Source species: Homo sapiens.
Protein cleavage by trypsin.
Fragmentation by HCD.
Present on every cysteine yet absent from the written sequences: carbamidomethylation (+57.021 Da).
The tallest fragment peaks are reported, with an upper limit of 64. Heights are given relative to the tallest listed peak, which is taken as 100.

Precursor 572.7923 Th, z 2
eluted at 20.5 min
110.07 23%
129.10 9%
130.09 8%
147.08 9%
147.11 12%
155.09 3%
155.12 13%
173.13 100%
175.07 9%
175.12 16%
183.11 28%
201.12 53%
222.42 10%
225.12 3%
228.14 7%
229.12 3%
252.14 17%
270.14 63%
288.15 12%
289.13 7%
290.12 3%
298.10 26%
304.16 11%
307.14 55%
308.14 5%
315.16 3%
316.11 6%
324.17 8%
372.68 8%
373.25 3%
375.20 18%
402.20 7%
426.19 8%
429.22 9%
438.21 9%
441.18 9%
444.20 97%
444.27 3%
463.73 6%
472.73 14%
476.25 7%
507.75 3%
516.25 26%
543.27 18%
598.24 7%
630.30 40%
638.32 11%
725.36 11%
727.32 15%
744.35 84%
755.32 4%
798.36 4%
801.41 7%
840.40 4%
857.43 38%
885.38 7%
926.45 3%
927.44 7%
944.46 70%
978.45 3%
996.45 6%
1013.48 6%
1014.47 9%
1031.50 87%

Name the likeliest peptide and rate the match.
ISSLNSVHCK (confidence 99%)

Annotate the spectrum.
147.11 = y1, 307.14 = y2, 444.20 = y3, 543.27 = y4, 630.30 = y5, 744.35 = y6, 372.68 = y6^2+, 857.43 = y7, 429.22 = y7^2+, 944.46 = y8, 472.73 = y8^2+, 1031.50 = y9, 516.25 = y9^2+, 201.12 = b2, 288.15 = b3, 129.10 = y1-H2O, 130.09 = y1-NH3, 289.13 = y2-H2O, 290.12 = y2-NH3, 426.19 = y3-H2O, 727.32 = y6-NH3, 840.40 = y7-NH3, 926.45 = y8-H2O, 927.44 = y8-NH3, 463.73 = y8-H2O^2+, 1013.48 = y9-H2O, 1014.47 = y9-NH3, 183.11 = b2-H2O, 270.14 = b3-H2O, 173.13 = a2, 147.08 = int. SS-CO, 175.07 = int. SS, 228.14 = int. LN, 298.10 = int. HC, 315.16 = int. SLN, 324.17 = int. SVH, 402.20 = int. SSLN, 438.21 = int. NSVH, 110.07 = imm H

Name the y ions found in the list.
y1, y2, y3, y4, y5, y6, y7, y8 and y9.

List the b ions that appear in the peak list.
b2 and b3.

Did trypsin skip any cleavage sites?
Missed cleavages: none.